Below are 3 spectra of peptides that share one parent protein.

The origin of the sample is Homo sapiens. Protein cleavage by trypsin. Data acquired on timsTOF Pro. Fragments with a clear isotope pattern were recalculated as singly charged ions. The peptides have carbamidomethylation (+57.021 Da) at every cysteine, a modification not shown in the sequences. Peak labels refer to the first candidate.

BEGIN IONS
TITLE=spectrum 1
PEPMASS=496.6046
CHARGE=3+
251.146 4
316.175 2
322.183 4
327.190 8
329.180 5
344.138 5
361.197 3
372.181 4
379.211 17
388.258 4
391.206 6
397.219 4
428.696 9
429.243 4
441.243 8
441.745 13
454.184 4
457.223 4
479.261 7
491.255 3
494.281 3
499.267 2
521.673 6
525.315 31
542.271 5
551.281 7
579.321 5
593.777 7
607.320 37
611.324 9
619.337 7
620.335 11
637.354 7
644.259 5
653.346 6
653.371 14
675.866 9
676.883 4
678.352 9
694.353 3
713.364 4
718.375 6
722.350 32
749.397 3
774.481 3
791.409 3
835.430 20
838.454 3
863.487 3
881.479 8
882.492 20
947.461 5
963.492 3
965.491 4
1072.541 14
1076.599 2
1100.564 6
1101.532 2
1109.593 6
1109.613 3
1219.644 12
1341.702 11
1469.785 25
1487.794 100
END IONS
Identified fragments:
mz,ion
388.258,y4
525.315,y5
653.371,y6
327.190,y6++
881.479,y8
441.243,y8++
1109.593,y10
619.337,y11++
675.866,y12++
251.146,b2
379.211,b3
607.320,b5
722.350,b6
835.430,b7
963.492,b8
1100.564,b9
1341.702,b12
863.487,y8-H2O
1219.644,y11-H2O
361.197,b3-H2O
542.271,b9-NH3++
579.321,a5
694.353,a6
1487.794,p
Best hit: HIQN[Deamidated]IDIQHLAGK (prob. 95%)

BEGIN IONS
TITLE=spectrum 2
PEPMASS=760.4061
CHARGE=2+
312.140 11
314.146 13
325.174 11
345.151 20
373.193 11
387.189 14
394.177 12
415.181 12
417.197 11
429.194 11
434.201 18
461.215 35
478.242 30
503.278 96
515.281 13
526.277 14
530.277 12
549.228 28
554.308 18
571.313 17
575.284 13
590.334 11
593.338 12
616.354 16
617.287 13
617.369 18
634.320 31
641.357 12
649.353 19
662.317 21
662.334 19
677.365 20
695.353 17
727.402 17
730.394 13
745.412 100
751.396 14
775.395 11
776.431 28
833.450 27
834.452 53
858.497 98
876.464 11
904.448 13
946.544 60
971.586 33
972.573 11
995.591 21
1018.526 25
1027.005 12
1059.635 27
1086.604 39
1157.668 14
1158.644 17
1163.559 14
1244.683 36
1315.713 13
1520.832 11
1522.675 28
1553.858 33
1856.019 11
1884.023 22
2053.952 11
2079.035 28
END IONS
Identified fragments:
mz,ion
503.278,y5
745.412,y7
858.497,y8
971.586,y9
1086.604,y10
1244.683,y12
1315.713,y13
434.201,b5
549.228,b6
662.317,b7
775.395,b8
904.448,b9
727.402,y7-H2O
649.353,y13-H2O++
345.151,b4-H2O
634.320,a7
751.396,p-H2O++
387.189,int. SADL
Best hit: GFASADLIEIGLEGK (prob. 99%)

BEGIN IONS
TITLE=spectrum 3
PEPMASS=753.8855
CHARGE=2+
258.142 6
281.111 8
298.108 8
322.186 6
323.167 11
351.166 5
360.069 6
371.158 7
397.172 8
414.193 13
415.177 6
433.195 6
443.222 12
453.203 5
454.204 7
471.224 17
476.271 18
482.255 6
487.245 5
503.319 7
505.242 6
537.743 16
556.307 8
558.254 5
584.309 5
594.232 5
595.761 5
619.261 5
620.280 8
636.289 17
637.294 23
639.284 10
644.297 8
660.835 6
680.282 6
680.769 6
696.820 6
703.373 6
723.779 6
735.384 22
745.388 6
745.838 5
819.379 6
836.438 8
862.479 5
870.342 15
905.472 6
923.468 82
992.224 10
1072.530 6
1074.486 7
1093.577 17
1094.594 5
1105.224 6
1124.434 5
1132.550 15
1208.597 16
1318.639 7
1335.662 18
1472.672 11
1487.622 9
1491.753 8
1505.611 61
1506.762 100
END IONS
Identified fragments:
mz,ion
476.271,y4
735.384,y7
836.438,y8
923.468,y9
1093.577,y11
1208.597,y12
414.193,b4
471.224,b5
584.309,b6
1132.550,b12
905.472,y9-H2O
1318.639,y13-H2O
397.172,b4-NH3
453.203,b5-H2O
443.222,a5
556.307,a6
1506.762,p
Best hit: IGQDGISTSATTN[Deamidated]LK (prob. 90%)

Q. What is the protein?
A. Apolipoprotein B-100 (APOB, P04114).